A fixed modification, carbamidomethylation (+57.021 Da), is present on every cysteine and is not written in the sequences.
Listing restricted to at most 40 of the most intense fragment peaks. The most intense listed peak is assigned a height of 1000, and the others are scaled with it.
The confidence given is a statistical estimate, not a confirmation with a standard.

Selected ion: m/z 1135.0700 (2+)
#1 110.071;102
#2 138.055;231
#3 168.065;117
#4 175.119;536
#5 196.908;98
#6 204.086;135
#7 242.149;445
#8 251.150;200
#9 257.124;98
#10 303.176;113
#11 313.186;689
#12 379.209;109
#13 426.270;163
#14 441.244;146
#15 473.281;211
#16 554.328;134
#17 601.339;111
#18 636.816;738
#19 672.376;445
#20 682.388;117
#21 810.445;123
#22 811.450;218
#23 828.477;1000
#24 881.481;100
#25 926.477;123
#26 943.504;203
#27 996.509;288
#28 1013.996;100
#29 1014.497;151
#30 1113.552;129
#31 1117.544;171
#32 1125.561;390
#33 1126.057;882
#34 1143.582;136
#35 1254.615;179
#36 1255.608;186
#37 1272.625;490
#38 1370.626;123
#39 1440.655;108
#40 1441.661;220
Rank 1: IQALQQQADEAEDRAQGLQR at M+1 (0.90)
Modified residues: none
Calculated mass: 2267.1254 Da
Cleavages seen: 16 of 19
From protein: Tropomyosin alpha-4 chain (TPM4, P67936)
Species: Homo sapiens
Precursor neutral mass: 2268.125 Da (M+1 peak)
Annotation: [(175.119, "y1"), (242.149, "b2"), (257.124, "int. QQ"), (303.176, "y2"), (313.186, "b3"), (426.270, "b4"), (441.244, "int. QALQ"), (473.281, "y4"), (554.328, "b5"), (601.339, "y5"), (636.816, "y11^2+"), (672.376, "y6"), (682.388, "b6"), (810.445, "b7"), (811.450, "y7-17"), (828.477, "y7"), (881.481, "b8"), (926.477, "y8-17"), (943.504, "y8"), (996.509, "b9"), (1013.996, "y18^2+"), (1014.497, "y18^2+ iso1"), (1126.057, "p-17^2+"), (1143.582, "y10"), (1254.615, "y11-18"), (1255.608, "y11-17"), (1272.625, "y11"), (1370.626, "y12-17"), (1440.655, "b13"), (1441.661, "y13-17")]

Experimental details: The sample under study is from Homo sapiens. Conditions of this sample: strain: HEK293; material: cells; extract: total proteome; method: SILAC labelling; fraction: 03. enzyme=trypsin. MS2 fragmentation method: HCD.